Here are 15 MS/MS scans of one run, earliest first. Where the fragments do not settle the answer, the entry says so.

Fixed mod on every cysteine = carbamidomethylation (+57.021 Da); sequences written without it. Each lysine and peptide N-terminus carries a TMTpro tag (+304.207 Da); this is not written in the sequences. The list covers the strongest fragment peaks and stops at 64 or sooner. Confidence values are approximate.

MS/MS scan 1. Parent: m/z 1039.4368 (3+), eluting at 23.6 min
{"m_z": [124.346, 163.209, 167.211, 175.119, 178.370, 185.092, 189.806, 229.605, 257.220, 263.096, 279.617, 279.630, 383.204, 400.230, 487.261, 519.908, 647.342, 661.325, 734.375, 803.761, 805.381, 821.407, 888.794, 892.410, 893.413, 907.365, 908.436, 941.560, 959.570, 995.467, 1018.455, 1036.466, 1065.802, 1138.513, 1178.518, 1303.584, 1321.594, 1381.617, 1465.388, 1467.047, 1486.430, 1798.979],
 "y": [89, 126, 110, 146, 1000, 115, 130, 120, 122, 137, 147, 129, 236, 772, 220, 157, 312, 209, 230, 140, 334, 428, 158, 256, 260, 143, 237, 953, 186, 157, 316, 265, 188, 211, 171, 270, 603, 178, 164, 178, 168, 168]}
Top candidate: GGGGNSSSSGSGSGSGSGS(ph)PSTGSSGSSSSPGAR, 45%; GGGGNSSSSGS(ph)GSGSGSGSPSTGSSGSSSSPGAR, 15%; GGGGNSSSSGSGSGS(ph)GSGSPSTGSSGSSSSPGAR, 10%; GGGGNSSSSGSGS(ph)GSGSGSPSTGSSGSSSSPGAR, 10%
The peaks do not settle the modification site.
Labelled peaks (top candidate): 175.12 -> y1 +R, 400.23 -> y4 +PGA, 487.26 -> y5 +S, 661.33 -> y7 +SS, 805.38 -> y9 +GS, 892.41 -> y10 +S, 1036.47 -> y12 +GS, 1321.59 -> y15 +PST, 647.34 -> b5, 734.38 -> b6 +S, 821.41 -> b7 +S, 908.44 -> b8 +S, 995.47 -> b9 +S, 383.20 -> y4-NH3, 1018.46 -> y12-H2O, 1303.58 -> y15-H2O, 185.09 -> internal PS, 893.41 -> y10 M+1

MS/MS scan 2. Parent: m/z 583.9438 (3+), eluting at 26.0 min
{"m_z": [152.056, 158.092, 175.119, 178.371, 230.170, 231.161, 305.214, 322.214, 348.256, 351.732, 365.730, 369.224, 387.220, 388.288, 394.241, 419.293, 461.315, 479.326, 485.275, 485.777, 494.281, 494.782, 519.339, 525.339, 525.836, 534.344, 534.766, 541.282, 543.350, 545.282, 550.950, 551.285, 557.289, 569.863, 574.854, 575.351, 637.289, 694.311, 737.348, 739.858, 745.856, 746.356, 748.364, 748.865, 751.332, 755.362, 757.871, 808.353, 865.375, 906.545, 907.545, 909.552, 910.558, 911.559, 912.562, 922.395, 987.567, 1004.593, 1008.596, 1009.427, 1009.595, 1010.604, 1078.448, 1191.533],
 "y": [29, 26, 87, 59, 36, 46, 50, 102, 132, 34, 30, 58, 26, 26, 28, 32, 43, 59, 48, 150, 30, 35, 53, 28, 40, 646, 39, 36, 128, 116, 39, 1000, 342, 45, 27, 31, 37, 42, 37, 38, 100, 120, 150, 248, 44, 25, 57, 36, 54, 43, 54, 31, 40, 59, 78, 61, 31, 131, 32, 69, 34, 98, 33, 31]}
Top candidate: RLS(ph)SGGGGGGGSSSSR, 98%
Labelled peaks: 175.12 -> y1 +R, 637.29 -> y7, 694.31 -> y8 +G, 751.33 -> y9 +G, 808.35 -> y10 +G, 865.38 -> y11 +G, 922.40 -> y12 +G, 1009.43 -> y13 +S, 461.32 -> b1 +R, 231.16 -> b1(2+), 158.09 -> y1-NH3, 1078.45 -> y14-H3PO4, 1191.53 -> y15-H3PO4, 322.21 -> b3-H3PO4(2+), 365.73 -> b4-H3PO4(2+), 394.24 -> b5-H3PO4(2+), 551.29 -> precursor-H3PO4(3+), 305.21 -> cleaved tag

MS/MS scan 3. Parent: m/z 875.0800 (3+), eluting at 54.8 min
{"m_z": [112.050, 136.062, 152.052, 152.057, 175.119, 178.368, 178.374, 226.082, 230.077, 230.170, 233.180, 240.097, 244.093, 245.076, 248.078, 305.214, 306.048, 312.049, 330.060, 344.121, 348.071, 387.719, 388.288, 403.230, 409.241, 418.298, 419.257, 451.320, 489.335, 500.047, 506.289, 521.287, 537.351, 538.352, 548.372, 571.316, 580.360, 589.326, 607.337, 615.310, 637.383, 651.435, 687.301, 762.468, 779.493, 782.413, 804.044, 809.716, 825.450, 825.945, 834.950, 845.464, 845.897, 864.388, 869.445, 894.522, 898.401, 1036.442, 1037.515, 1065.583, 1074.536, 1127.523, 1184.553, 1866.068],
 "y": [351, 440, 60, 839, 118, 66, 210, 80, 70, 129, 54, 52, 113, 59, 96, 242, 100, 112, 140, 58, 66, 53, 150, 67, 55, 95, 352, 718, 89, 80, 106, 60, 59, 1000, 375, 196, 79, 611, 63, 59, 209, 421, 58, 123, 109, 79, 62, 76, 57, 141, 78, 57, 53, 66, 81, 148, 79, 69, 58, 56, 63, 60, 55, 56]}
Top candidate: NST(ph)PNSSGGGGGGSGGNDQLSK, 80%
Labelled peaks: 451.32 -> y1 +K, 538.35 -> y2 +S, 651.44 -> y3 +L, 779.49 -> y4 +Q, 894.52 -> y5 +D, 1065.58 -> y7 +GN, 419.26 -> b1 +N, 506.29 -> b2 +S, 687.30 -> b3 +T(ph), 898.40 -> b5 +PN, 762.47 -> y4-NH3, 589.33 -> b3-H3PO4, 344.12 -> internal GGND, 305.21 -> cleaved tag

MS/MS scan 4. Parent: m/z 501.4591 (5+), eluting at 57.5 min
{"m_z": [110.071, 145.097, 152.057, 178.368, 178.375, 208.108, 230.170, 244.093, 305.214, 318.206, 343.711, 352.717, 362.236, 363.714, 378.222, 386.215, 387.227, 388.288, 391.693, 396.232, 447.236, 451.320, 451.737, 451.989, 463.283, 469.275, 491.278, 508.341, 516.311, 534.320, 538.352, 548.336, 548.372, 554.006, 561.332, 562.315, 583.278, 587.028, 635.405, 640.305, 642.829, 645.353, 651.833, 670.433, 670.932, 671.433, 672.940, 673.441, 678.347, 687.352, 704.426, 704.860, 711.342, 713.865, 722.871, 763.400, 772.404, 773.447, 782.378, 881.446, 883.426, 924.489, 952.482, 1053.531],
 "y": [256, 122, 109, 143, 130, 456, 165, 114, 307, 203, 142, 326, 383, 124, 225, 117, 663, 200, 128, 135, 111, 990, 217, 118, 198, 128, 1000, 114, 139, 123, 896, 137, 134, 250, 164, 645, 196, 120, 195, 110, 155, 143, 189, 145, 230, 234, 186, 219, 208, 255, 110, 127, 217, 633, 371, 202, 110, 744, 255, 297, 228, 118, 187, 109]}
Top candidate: GEATAERPGEAAVASS(ph)PSK, 95%
Labelled peaks: 451.32 -> y1 +K, 538.35 -> y2 +S, 635.41 -> y3 +P, 318.21 -> y3(2+), 362.24 -> b1 +G, 491.28 -> b2 +E, 562.32 -> b3 +A, 651.83 -> b10(2+), 687.35 -> b11(2+) +A, 722.87 -> b12(2+) +A, 772.40 -> b13(2+) +V, 704.43 -> y4-H3PO4, 352.72 -> y4-H3PO4(2+), 396.23 -> y5-H3PO4(2+), 645.35 -> b4-H2O, 642.83 -> b10-H2O(2+), 678.35 -> b11-H2O(2+), 713.87 -> b12-H2O(2+), 763.40 -> b13-H2O(2+), 463.28 -> a2, 534.32 -> a3, 305.21 -> cleaved tag

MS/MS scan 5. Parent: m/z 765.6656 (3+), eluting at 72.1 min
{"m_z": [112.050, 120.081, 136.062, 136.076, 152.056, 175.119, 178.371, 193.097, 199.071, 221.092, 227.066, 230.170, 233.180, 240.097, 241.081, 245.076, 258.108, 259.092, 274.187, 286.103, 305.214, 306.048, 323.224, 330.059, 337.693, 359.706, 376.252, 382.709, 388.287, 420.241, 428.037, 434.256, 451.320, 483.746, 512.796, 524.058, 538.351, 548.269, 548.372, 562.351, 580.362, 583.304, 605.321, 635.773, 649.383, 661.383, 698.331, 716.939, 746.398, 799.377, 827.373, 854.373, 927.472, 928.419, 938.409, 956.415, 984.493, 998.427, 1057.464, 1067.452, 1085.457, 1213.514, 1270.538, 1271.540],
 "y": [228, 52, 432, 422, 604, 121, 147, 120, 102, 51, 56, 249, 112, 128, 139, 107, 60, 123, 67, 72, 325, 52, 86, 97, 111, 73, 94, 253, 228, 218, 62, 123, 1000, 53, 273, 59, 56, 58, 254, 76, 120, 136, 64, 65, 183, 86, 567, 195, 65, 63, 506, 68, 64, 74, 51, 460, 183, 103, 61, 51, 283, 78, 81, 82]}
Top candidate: DYDEEEQGYDS(ph)EK, 99%
Labelled peaks: 451.32 -> y1 +K, 580.36 -> y2 +E, 420.24 -> b1 +D, 583.30 -> b2 +Y, 698.33 -> b3 +D, 827.37 -> b4 +E, 956.42 -> b5 +E, 1085.46 -> b6 +E, 1213.51 -> b7 +Q, 1270.54 -> b8 +G, 562.35 -> y2-H2O, 649.38 -> y3-H3PO4, 382.71 -> y4-H3PO4(2+), 927.47 -> y5-H3PO4, 984.49 -> y6-H3PO4, 938.41 -> b5-H2O, 1067.45 -> b6-H2O, 799.38 -> a4, 928.42 -> a5, 1057.46 -> a6, 193.10 -> internal GY-CO, 221.09 -> internal GY, 227.07 -> internal DE-H2O, 240.10 -> internal EQ-H2O, 241.08 -> internal EE-H2O, 245.08 -> internal DE, 258.11 -> internal EQ, 259.09 -> internal EE, 136.08 -> imm. Y, 305.21 -> cleaved tag, 1271.54 -> b8 M+1

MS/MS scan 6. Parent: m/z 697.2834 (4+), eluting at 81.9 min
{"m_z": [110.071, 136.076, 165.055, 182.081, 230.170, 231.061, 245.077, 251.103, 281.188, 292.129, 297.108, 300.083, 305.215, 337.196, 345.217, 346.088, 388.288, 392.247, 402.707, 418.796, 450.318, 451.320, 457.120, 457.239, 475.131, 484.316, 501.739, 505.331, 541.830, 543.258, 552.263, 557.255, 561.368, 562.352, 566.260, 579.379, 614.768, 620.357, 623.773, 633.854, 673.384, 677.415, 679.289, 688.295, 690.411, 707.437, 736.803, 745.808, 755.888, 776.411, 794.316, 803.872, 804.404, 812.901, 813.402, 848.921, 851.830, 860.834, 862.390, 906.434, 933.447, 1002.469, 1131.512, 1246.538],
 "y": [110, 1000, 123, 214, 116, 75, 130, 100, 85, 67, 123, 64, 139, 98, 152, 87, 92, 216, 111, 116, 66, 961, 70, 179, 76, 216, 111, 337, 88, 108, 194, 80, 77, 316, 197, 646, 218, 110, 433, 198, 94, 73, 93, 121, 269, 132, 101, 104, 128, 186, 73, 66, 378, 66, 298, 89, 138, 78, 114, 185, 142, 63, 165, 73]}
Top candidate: SLDS(ph)DES(ph)EDEDDDYQQK, 65%; SLDS(ph)DESEDEDDDY(ph)QQK, 30%
The peaks do not settle the modification site.
Labelled peaks (top candidate): 451.32 -> y1 +K, 579.38 -> y2 +Q, 707.44 -> y3 +Q, 392.25 -> b1 +S, 505.33 -> b2 +L, 620.36 -> b3 +D, 561.37 -> y2-H2O, 562.35 -> y2-NH3, 690.41 -> y3-NH3, 804.40 -> b5-H3PO4, 933.45 -> b6-H3PO4, 231.06 -> internal DD, 245.08 -> internal DE, 292.13 -> internal YQ, 346.09 -> internal DDD, 475.13 -> internal DEDD, 136.08 -> imm. Y, 305.22 -> cleaved tag

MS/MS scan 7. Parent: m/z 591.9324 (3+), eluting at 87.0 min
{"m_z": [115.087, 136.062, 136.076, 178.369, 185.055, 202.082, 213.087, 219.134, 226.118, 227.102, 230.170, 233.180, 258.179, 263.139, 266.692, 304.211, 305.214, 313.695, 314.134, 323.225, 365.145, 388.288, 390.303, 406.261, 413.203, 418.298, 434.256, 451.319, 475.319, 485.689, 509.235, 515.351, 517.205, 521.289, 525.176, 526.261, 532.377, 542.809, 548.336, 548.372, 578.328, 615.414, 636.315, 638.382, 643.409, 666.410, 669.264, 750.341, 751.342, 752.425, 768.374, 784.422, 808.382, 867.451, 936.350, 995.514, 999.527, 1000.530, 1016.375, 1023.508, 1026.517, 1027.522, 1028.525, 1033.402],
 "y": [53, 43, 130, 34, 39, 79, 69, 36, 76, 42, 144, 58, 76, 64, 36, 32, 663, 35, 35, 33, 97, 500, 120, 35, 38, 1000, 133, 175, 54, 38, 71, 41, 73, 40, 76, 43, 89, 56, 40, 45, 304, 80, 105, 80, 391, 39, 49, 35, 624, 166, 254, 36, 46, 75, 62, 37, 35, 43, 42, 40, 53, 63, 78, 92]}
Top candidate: LPQPPEGQCYS(ph)N, 90%
Labelled peaks: 418.30 -> b1 +L, 515.35 -> b2 +P, 643.41 -> b3 +Q, 202.08 -> y2-H3PO4, 365.15 -> y3-H3PO4, 525.18 -> y4-H3PO4, 936.35 -> y8-H3PO4, 1033.40 -> y9-H3PO4, 390.30 -> a1, 615.41 -> a3, 509.24 -> internal PPEGQ, 669.26 -> internal PPEGQC, 136.08 -> imm. Y, 305.21 -> cleaved tag

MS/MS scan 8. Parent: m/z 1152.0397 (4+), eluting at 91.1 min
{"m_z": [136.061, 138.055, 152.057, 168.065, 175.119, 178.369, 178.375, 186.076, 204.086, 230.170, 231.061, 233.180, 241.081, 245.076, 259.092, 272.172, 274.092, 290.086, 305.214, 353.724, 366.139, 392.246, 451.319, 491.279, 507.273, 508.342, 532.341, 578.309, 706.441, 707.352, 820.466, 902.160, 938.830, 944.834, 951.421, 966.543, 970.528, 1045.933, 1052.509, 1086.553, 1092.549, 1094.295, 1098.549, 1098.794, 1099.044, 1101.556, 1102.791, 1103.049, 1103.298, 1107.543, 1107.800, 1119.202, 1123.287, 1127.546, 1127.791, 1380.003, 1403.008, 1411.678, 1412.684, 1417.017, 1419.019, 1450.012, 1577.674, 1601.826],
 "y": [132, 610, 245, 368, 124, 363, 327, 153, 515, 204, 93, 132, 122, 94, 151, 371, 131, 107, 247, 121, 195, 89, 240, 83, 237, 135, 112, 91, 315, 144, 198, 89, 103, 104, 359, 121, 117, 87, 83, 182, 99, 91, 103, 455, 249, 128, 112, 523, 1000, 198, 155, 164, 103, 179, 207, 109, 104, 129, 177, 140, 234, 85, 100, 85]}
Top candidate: SDAEEDGVTGS(ph)QDEEDSKPKAEEDEILNRS(ph)PR, 40%; SDAEEDGVTGSQDEEDS(ph)KPKAEEDEILNRS(ph)PR, 30%; SDAEEDGVT(ph)GSQDEEDSKPKAEEDEILNRS(ph)PR, 20%
The peaks do not settle the modification site.
Labelled peaks (top candidate): 175.12 -> y1 +R, 272.17 -> y2 +P, 392.25 -> b1 +S, 507.27 -> b2 +D, 578.31 -> b3 +A, 707.35 -> b4 +E, 951.42 -> b6 +ED, 966.54 -> y8-H3PO4, 970.53 -> y14-H3PO4(2+), 1577.67 -> b13-H3PO4, 1127.55 -> precursor-H3PO4(4+), 305.21 -> cleaved tag, 1127.79 -> precursor-H3PO4(4+) M+1

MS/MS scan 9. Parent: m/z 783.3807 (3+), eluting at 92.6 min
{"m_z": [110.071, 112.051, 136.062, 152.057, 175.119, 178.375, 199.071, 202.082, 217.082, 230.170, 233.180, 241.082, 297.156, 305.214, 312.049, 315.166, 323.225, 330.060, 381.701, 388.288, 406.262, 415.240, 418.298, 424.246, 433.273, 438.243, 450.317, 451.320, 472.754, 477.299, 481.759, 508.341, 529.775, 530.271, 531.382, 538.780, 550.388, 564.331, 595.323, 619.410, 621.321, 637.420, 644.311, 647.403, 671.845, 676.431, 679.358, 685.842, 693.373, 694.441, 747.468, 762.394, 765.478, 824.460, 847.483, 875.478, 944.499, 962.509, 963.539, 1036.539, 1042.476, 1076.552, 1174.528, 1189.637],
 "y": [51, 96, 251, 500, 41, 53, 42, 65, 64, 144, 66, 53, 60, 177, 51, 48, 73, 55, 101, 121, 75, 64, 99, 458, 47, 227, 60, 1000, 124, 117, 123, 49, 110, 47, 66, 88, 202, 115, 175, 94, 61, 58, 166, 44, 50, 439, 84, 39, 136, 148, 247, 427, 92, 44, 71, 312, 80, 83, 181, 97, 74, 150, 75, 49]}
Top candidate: TASES(ph)ISNLS(ph)EAGSVK, 80%; TASES(ph)ISNLSEAGS(ph)VK, 15%
The peaks do not settle the modification site.
Labelled peaks (top candidate): 451.32 -> y1 +K, 550.39 -> y2 +V, 637.42 -> y3 +S, 694.44 -> y4 +G, 765.48 -> y5 +A, 406.26 -> b1 +T, 477.30 -> b2 +A, 564.33 -> b3 +S, 693.37 -> b4 +E, 1174.53 -> b8, 619.41 -> y3-H2O, 676.43 -> y4-H2O, 747.47 -> y5-H2O, 963.54 -> y7-H3PO4, 762.39 -> b5-H3PO4, 875.48 -> b6-H3PO4, 962.51 -> b7-H3PO4, 1042.48 -> b7-H2O, 1076.55 -> b8-H3PO4, 1189.64 -> b9-H3PO4, 199.07 -> internal SE-H2O, 202.08 -> internal SN, 217.08 -> internal SE, 297.16 -> internal ISN-H2O, 315.17 -> internal ISN, 305.21 -> cleaved tag

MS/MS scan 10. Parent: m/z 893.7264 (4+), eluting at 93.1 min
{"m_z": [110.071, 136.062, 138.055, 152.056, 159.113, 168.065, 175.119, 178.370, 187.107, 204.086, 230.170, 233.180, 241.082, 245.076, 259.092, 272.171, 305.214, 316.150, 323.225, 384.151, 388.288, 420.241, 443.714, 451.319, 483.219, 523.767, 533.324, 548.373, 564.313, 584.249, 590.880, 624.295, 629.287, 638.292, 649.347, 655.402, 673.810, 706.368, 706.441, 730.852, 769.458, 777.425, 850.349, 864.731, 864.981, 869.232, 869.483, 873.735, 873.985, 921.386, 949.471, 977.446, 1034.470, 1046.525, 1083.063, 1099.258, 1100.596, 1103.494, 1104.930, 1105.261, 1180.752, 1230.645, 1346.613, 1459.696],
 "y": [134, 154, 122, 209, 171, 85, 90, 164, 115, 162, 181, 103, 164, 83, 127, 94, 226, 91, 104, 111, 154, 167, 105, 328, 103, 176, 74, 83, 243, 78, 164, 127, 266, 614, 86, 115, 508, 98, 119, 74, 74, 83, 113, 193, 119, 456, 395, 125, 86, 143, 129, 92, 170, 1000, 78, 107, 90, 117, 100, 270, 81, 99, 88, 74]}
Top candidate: GSAEGS(ph)SDEEGKLVIDEPAKEK, 50%; GSAEGSS(ph)DEEGKLVIDEPAKEK, 40%
The peaks do not settle the modification site.
Labelled peaks (top candidate): 451.32 -> y1 +K, 1180.75 -> y5, 590.88 -> y5(2+), 655.40 -> y6(2+) +E, 769.46 -> y8(2+) +ID, 649.35 -> b4, 706.37 -> b5 +G, 977.45 -> b8-H3PO4, 1083.06 -> b16-H3PO4(2+), 869.23 -> precursor-H3PO4(4+), 305.21 -> cleaved tag, 869.48 -> precursor-H3PO4(4+) M+1

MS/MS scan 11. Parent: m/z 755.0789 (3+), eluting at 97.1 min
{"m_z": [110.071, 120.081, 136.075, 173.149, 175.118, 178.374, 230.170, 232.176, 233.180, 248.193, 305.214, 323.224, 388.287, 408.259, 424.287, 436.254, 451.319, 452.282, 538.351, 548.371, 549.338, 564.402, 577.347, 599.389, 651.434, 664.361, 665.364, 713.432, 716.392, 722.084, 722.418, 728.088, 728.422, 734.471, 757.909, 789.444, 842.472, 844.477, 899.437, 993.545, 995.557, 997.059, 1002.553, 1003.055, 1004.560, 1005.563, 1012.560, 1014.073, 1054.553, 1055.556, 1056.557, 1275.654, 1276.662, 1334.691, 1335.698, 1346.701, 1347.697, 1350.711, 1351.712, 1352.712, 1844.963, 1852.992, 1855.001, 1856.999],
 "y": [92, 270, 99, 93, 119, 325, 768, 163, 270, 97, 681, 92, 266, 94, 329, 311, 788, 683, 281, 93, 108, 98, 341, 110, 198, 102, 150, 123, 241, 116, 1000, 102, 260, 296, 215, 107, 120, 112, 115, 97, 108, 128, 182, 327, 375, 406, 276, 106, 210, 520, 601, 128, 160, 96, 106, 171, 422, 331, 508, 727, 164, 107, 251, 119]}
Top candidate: MIGKDYDT(ph)LSK, 99%
Labelled peaks: 451.32 -> y1 +K, 538.35 -> y2 +S, 651.43 -> y3 +L, 436.25 -> b1 +M, 549.34 -> b2 +I, 577.35 -> b5(2+) +GKD, 716.39 -> b7(2+) +YD, 734.47 -> y4-H3PO4, 1012.56 -> y6-H3PO4, 757.91 -> b8-H3PO4(2+), 408.26 -> a1, 722.42 -> precursor-H3PO4(3+), 136.08 -> imm. Y, 305.21 -> cleaved tag

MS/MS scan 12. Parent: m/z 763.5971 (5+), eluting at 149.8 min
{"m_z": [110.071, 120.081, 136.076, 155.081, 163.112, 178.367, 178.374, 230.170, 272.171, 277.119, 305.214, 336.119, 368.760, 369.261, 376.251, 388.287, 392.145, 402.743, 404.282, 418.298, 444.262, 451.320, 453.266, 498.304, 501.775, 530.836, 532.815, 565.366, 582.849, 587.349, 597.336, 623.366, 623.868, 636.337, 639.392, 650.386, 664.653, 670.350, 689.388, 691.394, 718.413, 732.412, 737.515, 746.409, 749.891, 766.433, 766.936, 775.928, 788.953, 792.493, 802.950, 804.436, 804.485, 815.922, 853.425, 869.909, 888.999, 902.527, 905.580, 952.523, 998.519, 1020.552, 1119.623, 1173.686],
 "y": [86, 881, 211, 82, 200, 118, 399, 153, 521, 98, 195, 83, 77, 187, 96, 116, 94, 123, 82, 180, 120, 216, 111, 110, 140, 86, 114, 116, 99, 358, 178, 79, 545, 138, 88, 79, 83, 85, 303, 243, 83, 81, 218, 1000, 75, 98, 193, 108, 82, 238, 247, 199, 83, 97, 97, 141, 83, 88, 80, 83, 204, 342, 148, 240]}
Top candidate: KPPEADMNIFEDIGDYVPSTTKT(ph)PR, 75%; KPPEADMNIFEDIGDYVPS(ph)TTKTPR, 15%; KPPEADMNIFEDIGDYVPSTT(ph)KTPR, 5%; KPPEADMNIFEDIGDYVPST(ph)TKTPR, 5%
The peaks do not settle the modification site.
Labelled peaks (top candidate): 272.17 -> y2 +PR, 636.34 -> y8(2+), 853.43 -> y12(2+), 737.52 -> b1 +K, 369.26 -> b1(2+), 530.84 -> b4(2+) +PPE, 623.87 -> b6(2+) +AD, 689.39 -> b7(2+) +M, 746.41 -> b8(2+) +N, 802.95 -> b9(2+) +I, 998.52 -> b12(2+) +FED, 1173.69 -> y8-H3PO4, 587.35 -> y8-H3PO4(2+), 718.41 -> y10-H3PO4(2+), 775.93 -> y11-H3PO4(2+), 804.44 -> y12-H3PO4(2+), 277.12 -> internal FE, 336.12 -> internal GDY, 392.15 -> internal FED, 120.08 -> imm. F, 136.08 -> imm. Y, 305.21 -> cleaved tag

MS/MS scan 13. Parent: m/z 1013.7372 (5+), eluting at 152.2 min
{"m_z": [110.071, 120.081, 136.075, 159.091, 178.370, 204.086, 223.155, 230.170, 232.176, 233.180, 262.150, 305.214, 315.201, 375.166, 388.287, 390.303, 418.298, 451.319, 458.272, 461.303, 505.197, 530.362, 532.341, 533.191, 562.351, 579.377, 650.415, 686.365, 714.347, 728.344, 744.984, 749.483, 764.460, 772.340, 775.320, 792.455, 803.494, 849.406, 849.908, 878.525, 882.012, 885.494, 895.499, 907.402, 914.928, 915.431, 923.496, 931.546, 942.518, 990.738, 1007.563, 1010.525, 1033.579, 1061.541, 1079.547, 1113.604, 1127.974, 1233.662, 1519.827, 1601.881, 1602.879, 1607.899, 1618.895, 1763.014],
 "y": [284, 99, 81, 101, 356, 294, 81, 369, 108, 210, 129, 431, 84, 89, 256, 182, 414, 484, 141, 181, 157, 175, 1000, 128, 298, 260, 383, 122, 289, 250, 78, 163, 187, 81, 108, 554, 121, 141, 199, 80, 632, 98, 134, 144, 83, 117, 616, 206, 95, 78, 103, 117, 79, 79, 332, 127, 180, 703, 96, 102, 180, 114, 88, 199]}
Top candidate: INPYMSS(ph)PCHIEMILTEKEQIVPKPEEEVAQK, 98%
Labelled peaks: 451.32 -> y1 +K, 579.38 -> y2 +Q, 650.42 -> y3 +A, 749.48 -> y4 +V, 878.53 -> y5 +E, 1007.56 -> y6 +E, 1233.66 -> y8 +PE, 1763.01 -> y10 +PK, 882.01 -> y10(2+), 931.55 -> y11(2+) +V, 418.30 -> b1 +I, 532.34 -> b2 +N, 792.46 -> b4 +PY, 923.50 -> b5 +M, 1010.53 -> b6 +S, 907.40 -> b12(2+), 562.35 -> y2-NH3, 1079.55 -> b7-H3PO4, 390.30 -> a1, 764.46 -> a4, 895.50 -> a5, 375.17 -> internal NPY, 530.36 -> internal PK, 803.49 -> internal KEQI, 885.49 -> internal PKPEE, 110.07 -> imm. H, 136.08 -> imm. Y, 305.21 -> cleaved tag

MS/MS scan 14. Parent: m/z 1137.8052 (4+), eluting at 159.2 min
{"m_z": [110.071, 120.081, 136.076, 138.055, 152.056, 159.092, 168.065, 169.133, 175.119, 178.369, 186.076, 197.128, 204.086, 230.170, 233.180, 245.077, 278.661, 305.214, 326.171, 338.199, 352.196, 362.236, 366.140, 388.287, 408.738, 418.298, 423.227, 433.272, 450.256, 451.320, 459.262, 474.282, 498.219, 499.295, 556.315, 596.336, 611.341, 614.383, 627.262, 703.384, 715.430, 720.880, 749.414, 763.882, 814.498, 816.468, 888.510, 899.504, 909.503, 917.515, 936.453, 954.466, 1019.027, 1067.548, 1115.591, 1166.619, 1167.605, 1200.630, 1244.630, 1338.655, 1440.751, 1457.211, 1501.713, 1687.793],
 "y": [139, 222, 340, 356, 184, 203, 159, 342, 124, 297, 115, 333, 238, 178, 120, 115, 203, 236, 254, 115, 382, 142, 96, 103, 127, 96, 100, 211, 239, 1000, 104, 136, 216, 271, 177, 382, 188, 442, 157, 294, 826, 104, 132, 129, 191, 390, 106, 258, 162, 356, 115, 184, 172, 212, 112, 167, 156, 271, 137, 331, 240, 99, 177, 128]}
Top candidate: GHGFITPADGGPDIFLHIS(ph)DVEGEYVPVEGDEVTYK, 85%
Labelled peaks: 451.32 -> y1 +K, 614.38 -> y2 +Y, 715.43 -> y3 +T, 814.50 -> y4 +V, 1115.59 -> y7 +GDE, 1244.63 -> y8 +E, 1440.75 -> y10 +PV, 720.88 -> y10(2+), 362.24 -> b1 +G, 499.30 -> b2 +H, 556.32 -> b3 +G, 278.66 -> b3(2+), 703.38 -> b4 +F, 352.20 -> b4(2+), 816.47 -> b5 +I, 408.74 -> b5(2+), 917.52 -> b6 +T, 459.26 -> b6(2+), 1200.63 -> b9 +PAD, 763.88 -> b13(2+), 1019.03 -> b17(2+), 899.50 -> b6-H2O, 450.26 -> b6-H2O(2+), 1167.61 -> b20-H3PO4(2+), 169.13 -> internal VP-CO, 197.13 -> internal VP, 245.08 -> internal DE, 326.17 -> internal PDI, 498.22 -> internal PVEGD, 627.26 -> internal PVEGDE, 110.07 -> imm. H, 120.08 -> imm. F, 136.08 -> imm. Y, 305.21 -> cleaved tag
Apparently also in the isolation window: QYPCTLVGTWNTWYGEQDQAVHLWR [z=3] - 175.12 -> y1, 474.28 -> y3, 596.34 -> b2, 611.34 -> y4, 909.50 -> y7, 954.47 -> b5, 1067.55 -> b6, 1166.62 -> b7, 1338.66 -> y11, 1501.71 -> y12, 1687.79 -> y13

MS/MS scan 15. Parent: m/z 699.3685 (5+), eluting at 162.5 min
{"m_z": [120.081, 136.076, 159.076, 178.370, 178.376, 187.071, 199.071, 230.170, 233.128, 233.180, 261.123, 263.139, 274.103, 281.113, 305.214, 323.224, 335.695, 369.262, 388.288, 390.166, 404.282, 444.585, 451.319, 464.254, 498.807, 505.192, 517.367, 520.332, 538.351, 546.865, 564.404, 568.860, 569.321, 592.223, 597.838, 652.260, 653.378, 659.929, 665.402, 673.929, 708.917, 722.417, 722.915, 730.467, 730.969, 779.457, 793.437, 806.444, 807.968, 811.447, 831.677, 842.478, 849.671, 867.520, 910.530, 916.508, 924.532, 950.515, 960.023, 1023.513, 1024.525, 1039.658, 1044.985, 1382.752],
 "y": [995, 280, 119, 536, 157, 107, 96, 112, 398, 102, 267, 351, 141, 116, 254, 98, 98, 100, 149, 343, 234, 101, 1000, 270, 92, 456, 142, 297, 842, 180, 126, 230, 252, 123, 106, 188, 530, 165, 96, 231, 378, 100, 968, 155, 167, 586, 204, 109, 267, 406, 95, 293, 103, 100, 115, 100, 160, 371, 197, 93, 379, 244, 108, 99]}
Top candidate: VLS(ph)PLRSPPLLGSESPYEDFLSADSK, 90%; VLSPLRS(ph)PPLLGSESPYEDFLSADSK, 10%
The peaks do not settle the modification site.
Labelled peaks (top candidate): 451.32 -> y1 +K, 538.35 -> y2 +S, 653.38 -> y3 +D, 811.45 -> y5 +SA, 924.53 -> y6 +L, 404.28 -> b1 +V, 517.37 -> b2 +L, 569.32 -> b7(2+), 722.92 -> b10(2+) +PPL, 779.46 -> b11(2+) +L, 807.97 -> b12(2+) +G, 793.44 -> y5-H2O, 1039.66 -> b7-H3PO4, 568.86 -> b8-H3PO4(2+), 673.93 -> b10-H3PO4(2+), 730.47 -> b11-H3PO4(2+), 842.48 -> b13-H2O(2+), 910.53 -> b15-H3PO4(2+), 950.52 -> b15-H2O(2+), 159.08 -> internal SA, 187.07 -> internal AD, 233.13 -> internal PY-CO, 261.12 -> internal PY, 274.10 -> internal GSE, 390.17 -> internal PYE, 505.19 -> internal PYED, 652.26 -> internal PYEDF, 120.08 -> imm. F, 136.08 -> imm. Y, 305.21 -> cleaved tag, 730.97 -> b11-H3PO4(2+) M+1

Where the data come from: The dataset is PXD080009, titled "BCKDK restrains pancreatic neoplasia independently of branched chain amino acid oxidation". Taxonomy: Mus musculus. Sample details: material: pancreas tissue; extract: phosphopeptide enrichment (Fe-NTA). For digestion, trypsin was used. Note that the data were acquired on Orbitrap Fusion Lumos with HCD fragmentation.